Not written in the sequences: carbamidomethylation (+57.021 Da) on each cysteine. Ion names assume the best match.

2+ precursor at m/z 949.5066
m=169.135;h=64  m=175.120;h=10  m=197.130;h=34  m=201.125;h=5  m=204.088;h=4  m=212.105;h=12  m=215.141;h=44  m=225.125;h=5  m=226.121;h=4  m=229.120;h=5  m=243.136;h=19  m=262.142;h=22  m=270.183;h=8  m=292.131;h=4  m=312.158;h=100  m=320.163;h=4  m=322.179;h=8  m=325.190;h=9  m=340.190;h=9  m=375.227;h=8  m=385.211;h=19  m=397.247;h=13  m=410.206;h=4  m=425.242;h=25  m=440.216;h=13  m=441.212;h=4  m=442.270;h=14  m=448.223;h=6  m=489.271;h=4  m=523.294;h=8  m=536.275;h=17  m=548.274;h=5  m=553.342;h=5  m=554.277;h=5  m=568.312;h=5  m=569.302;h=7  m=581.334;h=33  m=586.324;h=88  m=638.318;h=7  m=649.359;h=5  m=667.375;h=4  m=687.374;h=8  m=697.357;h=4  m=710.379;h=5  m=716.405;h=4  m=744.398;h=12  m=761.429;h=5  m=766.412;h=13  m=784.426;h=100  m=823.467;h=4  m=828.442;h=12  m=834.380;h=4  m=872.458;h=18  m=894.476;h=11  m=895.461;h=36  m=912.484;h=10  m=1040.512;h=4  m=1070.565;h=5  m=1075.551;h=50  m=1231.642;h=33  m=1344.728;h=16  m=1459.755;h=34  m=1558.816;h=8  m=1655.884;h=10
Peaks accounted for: 169.135: int(PV-CO) | 197.130: int(PV) | 201.125: int(DL-CO) | 212.105: int(PN) | 215.141: a2 | 225.125: b2-H2O | 226.121: int(QP) | 229.120: int(DL) | 243.136: b2 | 262.142: y2 | 270.183: int(LK[+27.9949]) | 292.131: int(YQ) | 312.158: int(PVD) | 320.163: int(K[+27.9949]Y) | 322.179: b3-H2O | 325.190: int(PNI) | 340.190: b3 | 375.227: y3 | 385.211: int(DLK[+27.9949]) | 410.206: int(PTPN) | 425.242: int(LPVD) | 440.216: int(PNID) | 448.223: int(K[+27.9949]YQ) | 489.271: y4 | 523.294: int(PTPNI) | 536.275: b5-H2O | 548.274: int(DLK[+27.9949]Y) | 568.312: y5-H2O | 569.302: y5-NH3 | 581.334: int(PVDLK[+27.9949]) | 586.324: y5 | 638.318: int(PTPNID) | 649.359: b6-H2O | 667.375: b6 | 687.374: y6 | 744.398: int(PVDLK[+27.9949]Y) | 766.412: y7-H2O | 784.426: y7 | 823.467: b7 | 828.442: y14 2+ | 894.476: y8-H2O | 895.461: y8-NH3 | 912.484: y8 | 1075.551: y9 | 1231.642: y10 | 1344.728: y11 | 1459.755: y12 | 1558.816: y13 | 1655.884: y14
Peptide: ELPVDLK[+27.9949]YQPTPNIDK [0.90]
PTMs: formylation on K7 | Chemical formula: C86H136N20O28 | Theoretical neutral mass: 1896.9833 Da | Error: +8.1 ppm | Share of listed intensity explained: 90% | Bond coverage: 13 of 15 | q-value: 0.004 | Measured neutral mass: 1896.999 Da

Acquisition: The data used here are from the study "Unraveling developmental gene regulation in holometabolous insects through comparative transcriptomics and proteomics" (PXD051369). The sample was prepared from Bombyx mori. Sample details: material: whole animal; time: egg, freshly laid (white); stage: egg. Proteolytic enzyme: trypsin. Spectra were recorded on Orbitrap Exploris 480 using HCD fragmentation.